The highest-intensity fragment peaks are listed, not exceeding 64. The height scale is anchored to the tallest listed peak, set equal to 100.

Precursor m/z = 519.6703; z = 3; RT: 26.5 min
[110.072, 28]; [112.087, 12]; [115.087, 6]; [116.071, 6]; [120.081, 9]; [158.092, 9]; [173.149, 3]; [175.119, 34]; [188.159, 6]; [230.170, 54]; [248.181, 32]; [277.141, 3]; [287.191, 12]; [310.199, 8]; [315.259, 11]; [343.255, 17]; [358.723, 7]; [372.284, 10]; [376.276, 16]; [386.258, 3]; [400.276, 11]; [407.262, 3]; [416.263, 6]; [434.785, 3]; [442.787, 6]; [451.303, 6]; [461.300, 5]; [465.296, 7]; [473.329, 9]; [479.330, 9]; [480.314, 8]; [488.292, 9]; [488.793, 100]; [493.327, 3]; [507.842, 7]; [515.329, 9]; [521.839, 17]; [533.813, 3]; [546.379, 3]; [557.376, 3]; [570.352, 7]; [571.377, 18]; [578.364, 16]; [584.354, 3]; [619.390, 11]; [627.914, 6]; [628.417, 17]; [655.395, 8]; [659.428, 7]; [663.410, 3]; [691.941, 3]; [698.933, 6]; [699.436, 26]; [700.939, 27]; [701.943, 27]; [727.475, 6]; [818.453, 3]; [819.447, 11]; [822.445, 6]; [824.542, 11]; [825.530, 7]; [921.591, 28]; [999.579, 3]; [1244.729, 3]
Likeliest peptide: (tmt)-LHRPPVIVLQR, 99%
PTMs: a TMT 6/10/11-plex tag on the N-terminus
Monoisotopic mass: 1555.9878 Da
Precursor mass error: +0.8 ppm
Intensity explained: 43%
Bond coverage: 10 of 10
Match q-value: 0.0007
Observed mass: 1555.989 Da
Residues whose order the peaks leave open: none
Fragment assignments: {"Imm-H": 110.072, "Imm-R-17": 112.087, "y1-17": 158.092, "y1": 175.119, "tag ion": 230.170, "b3-17^2": 310.199, "a1": 315.259, "b1": 343.255, "b4-17^2": 358.723, "y3": 416.263, "y8^2": 461.300, "b6^2": 465.296, "b2": 480.314, "y4": 515.329, "b7^2": 521.839, "b8^2": 571.377, "b3-17": 619.390, "b9^2": 627.914, "y5": 628.417, "b10^2": 691.941, "y6": 727.475, "y7": 824.542, "y8": 921.591}

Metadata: This sample is of Homo sapiens origin. Recorded for this sample: run type: fraction series; material: synovial tissue; mixed groups: rheumatoid arthritis pools and osteoarthritis pools; extract: high pH reversed-phase peptide fraction. Proteolysis was carried out with trypsin. Precursors were fragmented using HCD; instrument: Q Exactive.